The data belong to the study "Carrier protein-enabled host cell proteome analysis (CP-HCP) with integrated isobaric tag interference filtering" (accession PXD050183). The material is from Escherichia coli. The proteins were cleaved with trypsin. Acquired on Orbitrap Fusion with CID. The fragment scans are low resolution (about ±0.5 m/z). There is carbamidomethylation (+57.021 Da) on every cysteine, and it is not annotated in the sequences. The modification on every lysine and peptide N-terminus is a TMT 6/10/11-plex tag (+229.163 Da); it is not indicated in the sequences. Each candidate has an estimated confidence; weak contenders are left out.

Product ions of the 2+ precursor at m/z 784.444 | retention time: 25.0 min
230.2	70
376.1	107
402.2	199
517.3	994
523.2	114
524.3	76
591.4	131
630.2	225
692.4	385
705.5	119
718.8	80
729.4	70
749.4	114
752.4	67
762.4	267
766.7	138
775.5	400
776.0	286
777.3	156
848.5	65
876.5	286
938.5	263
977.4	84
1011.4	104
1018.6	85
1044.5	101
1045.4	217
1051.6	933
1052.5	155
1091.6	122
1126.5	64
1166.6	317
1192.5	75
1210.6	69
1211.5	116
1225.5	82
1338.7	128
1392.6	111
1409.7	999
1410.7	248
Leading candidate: GDDLFVTNTK
Assignment confidence: 99%
Monoisotopic mass: 1566.8659 Da
Matched intensity: 58%
Bonds covered: 8 of 9
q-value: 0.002
Protein match: Enolase (eno, P0A6Q1)
Protein's organism: Escherichia coli
Cleavage: one end was not made by the enzyme
Order not fixed by the main ion series: G1-D2
Explained peaks: y1 +K at 376.1 | y3 +NT at 591.4 | y4 +T at 692.4 | y6 +FV at 938.5 | y7 +L at 1051.6 | y8 +D at 1166.6 | b2 +GD at 402.2 | b3 +D at 517.3 | b4 +L at 630.2 | b5 +F at 777.3 | b6 +V at 876.5 | b7 +T at 977.4 | b8 +N at 1091.6 | b9 +T at 1192.5 | a5 at 749.4 | a6 at 848.5 | p-H2O^2 at 775.5 | y7+i at 1052.5